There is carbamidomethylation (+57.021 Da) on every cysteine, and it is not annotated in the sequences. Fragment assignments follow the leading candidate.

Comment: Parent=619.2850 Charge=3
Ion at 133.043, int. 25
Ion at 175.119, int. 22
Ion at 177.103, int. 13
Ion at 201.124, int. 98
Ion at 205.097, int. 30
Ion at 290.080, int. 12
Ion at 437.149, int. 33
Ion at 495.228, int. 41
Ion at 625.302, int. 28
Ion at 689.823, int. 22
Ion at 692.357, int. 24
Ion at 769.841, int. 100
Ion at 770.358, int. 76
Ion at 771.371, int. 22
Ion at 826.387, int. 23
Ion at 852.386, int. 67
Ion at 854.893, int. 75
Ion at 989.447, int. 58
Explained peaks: 769.841 (y12(2+)), 854.893 (y14(2+)), 852.386 (y7), 989.447 (y8), 495.228 (y8(2+)), 437.149 (internal CEF), 205.097 (b2), 625.302 (y10(2+)), 133.043 (immonium C(cam)), 692.357 (y6), 826.387 (y13(2+)), 175.119 (y1), 689.823 (y11(2+)), 177.103 (a2), 290.080 (internal CE)
Putative IDs: {"FGICEFLHCSESTLR": "99%"}
Modified residues: only the fixed ones
Molecular formula: C80H122N22O25S2
Calculated mass: 1854.8393 Da
Mass error: -3.3 ppm
Taxon: Homo sapiens
Residues the ladder does not order: F6-L7, S10-L14

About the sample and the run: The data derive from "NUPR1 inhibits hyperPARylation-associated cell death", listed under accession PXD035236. Species of origin: Homo sapiens. Sample details: strain: MiaPaCa-2; material: cell lysate immunoprecipitate; genotype: GFP-NUPR1 overexpression; treatment: glucose starvation; time: 24 h; extract: anti-GFP immunoprecipitation (GFP-Trap). For digestion, trypsin was used. Spectra from Q Exactive Plus, fragmentation method HCD.